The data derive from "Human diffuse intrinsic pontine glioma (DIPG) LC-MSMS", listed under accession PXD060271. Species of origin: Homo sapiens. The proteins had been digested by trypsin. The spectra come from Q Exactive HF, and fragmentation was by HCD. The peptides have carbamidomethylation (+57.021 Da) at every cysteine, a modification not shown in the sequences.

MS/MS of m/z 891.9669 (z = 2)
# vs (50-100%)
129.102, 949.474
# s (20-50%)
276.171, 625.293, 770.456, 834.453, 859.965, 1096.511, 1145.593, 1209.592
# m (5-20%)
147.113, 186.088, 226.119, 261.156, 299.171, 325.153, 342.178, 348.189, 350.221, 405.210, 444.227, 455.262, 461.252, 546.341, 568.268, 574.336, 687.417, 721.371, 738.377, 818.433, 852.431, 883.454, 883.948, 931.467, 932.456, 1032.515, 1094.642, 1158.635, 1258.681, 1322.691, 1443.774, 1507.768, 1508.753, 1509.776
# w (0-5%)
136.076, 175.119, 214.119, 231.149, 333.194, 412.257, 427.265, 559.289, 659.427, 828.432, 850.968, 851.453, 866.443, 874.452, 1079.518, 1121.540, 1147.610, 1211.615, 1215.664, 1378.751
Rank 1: FKGQILM(ox)PNIGYGSNK
Probability correct: 99%
Modified residues: oxidation on M7; Elemental formula: C80H127N21O23S; Calculated monoisotopic mass: 1781.9134 Da; Cleavages seen: 15 of 15; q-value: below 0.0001; Order not fixed by the main ion series: none
Annotation: 129.102 [y(1)-H2O], 136.076 [imm(Y)], 147.113 [y(1)], 186.088 [internal GQ], 261.156 [y(2)], 276.171 [b(2)], 299.171 [internal GQI], 333.194 [b(3)], 348.189 [y(3)], 405.210 [y(4)], 412.257 [internal GQIL], 427.265 [internal KGQI], 444.227 [b(4)-NH3], 461.252 [b(4)], 546.341 [a(5)], 568.268 [y(5)], 574.336 [b(5)], 625.293 [y(6)], 659.427 [a(6)], 687.417 [b(6)], 738.377 [y(7)], 770.456 [b(7)-CH4SO], 818.433 [y(15)(2+)], 834.453 [b(7)], 852.431 [y(8)], 859.965 [precursor-CH4SO(2+)], 883.454 [precursor-NH3(2+)], 883.948 [precursor-NH3(2+)+i], 931.467 [y(9)-H2O], 932.456 [y(9)-NH3], 949.474 [y(9)], 1032.515 [y(10)-CH4SO], 1094.642 [b(10)-CH4SO], 1096.511 [y(10)], 1145.593 [y(11)-CH4SO], 1158.635 [b(10)], 1209.592 [y(11)], 1215.664 [b(11)], 1258.681 [y(12)-CH4SO], 1322.691 [y(12)], 1507.768 [y(14)]